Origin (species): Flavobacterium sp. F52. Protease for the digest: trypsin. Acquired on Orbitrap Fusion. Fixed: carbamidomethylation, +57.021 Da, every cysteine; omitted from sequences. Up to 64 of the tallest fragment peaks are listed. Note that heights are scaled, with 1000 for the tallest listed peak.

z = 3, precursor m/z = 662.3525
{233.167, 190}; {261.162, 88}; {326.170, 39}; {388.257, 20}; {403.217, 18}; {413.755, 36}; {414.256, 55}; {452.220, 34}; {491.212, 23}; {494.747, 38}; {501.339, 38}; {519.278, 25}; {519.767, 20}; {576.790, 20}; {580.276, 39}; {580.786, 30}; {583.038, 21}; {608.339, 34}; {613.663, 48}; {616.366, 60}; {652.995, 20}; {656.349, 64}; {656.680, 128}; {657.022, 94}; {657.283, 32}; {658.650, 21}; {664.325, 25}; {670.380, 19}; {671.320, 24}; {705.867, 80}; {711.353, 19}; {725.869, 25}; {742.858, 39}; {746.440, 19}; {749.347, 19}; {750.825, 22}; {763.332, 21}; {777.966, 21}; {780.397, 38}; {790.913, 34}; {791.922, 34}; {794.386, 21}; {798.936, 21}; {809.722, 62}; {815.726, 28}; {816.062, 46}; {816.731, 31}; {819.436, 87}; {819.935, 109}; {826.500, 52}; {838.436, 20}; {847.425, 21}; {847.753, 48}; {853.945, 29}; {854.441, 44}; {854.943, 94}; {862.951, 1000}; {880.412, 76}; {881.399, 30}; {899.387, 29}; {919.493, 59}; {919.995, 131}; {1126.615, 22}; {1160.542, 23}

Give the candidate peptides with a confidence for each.
FISGAVHFEGNPIDILQK (prob. 0.99)

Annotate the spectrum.
388.257 y3 +LQK, 501.339 y4 +I, 616.366 y5 +D, 826.500 y7 +PI, 413.755 y7(2+), 1126.615 y10 +EGN, 705.867 y12(2+) +HF, 790.913 y14(2+) +AV, 819.436 y15(2+) +G, 862.951 y16(2+) +S, 919.493 y17(2+) +I, 261.162 b2 +FI, 494.747 b9(2+), 580.276 b11(2+) +GN, 742.858 b14(2+) +PID, 853.945 y16-H2O(2+), 854.441 y16-NH3(2+), 847.425 b16-NH3(2+), 233.167 a2, 656.349 prec-H2O(3+), 656.680 prec-NH3(3+), 326.170 int(PID), 819.935 y15(2+) isotope

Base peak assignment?
Ion: y16(2+). m/z: 862.951. Corresponds to the last 16 residues (SGAVHFEGNPIDILQK), charge 2+.

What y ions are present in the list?
y3, y4, y5, y7, y10, y12, y14, y15, y16 and y17.

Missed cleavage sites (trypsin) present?
None were missed.